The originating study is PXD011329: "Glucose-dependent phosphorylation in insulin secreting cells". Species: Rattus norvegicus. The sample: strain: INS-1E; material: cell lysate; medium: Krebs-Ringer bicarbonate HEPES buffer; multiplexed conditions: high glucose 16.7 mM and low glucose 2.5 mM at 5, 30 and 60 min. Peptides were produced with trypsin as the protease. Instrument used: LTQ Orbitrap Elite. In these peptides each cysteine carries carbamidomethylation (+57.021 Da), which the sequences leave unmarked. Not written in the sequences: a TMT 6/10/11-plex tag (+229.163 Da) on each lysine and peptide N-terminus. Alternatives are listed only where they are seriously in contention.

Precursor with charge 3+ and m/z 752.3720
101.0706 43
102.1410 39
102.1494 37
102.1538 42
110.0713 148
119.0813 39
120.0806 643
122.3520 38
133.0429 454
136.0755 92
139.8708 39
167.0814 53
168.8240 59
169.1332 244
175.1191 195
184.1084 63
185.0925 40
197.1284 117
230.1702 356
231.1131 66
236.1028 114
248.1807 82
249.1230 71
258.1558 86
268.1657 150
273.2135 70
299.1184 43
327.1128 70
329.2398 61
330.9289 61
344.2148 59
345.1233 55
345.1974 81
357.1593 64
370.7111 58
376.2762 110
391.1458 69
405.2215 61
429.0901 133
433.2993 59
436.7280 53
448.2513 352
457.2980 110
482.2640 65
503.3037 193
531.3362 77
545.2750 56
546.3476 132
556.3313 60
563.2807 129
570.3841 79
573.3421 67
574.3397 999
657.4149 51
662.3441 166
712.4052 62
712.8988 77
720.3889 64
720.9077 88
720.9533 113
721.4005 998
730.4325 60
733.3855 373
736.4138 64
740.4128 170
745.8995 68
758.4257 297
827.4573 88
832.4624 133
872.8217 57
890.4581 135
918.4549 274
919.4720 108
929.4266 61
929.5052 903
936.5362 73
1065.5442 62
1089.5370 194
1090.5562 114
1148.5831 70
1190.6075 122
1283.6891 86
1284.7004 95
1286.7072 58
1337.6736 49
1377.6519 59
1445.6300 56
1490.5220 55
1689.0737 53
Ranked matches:
#1 VSSAPSCFTCPVAVDATTR - 0.99
Modified residues: only the fixed ones
Molecular formula: C92[13C]4H156N25[15N]O32S2
Monoisotopic mass: 2254.0925 Da
Intensity explained: 60%
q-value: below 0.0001
Protein match: von Willebrand factor A domain containing 5B2 (Vwa5b2, D4A7U5)
Residues: 932-950
Protein's organism: Rattus norvegicus
Measured neutral mass: 2254.094 Da
Stretches of unproven order: P5-S6, F8-T9, A16-T18
Assignments: 120.0806 immonium F | 133.0429 immonium C(cam) | 167.0814 PS-H2O internal | 169.1332 PV-CO internal | 175.1191 y1 | 185.0925 PS internal | 197.1284 PV internal | 230.1702 tag ion | 231.1131 FT-H2O internal | 249.1230 FT internal | 258.1558 y2-H2O | 268.1657 PVA internal | 327.1128 PSC-H2O internal | 329.2398 b1 | 345.1233 PSC internal | 357.1593 CPV internal | 448.2513 y4 | 482.2640 PVAVD internal | 503.3037 b3 | 545.2750 y10++ | 546.3476 a4 | 556.3313 b4-H2O | 563.2807 y5 | 574.3397 b4 | 662.3441 y6 | 730.4325 a6 | 733.3855 y7 | 740.4128 b6-H2O | 758.4257 b6 | 832.4624 y8 | 890.4581 a7 | 918.4549 b7 | 929.5052 y9 | 1089.5370 y10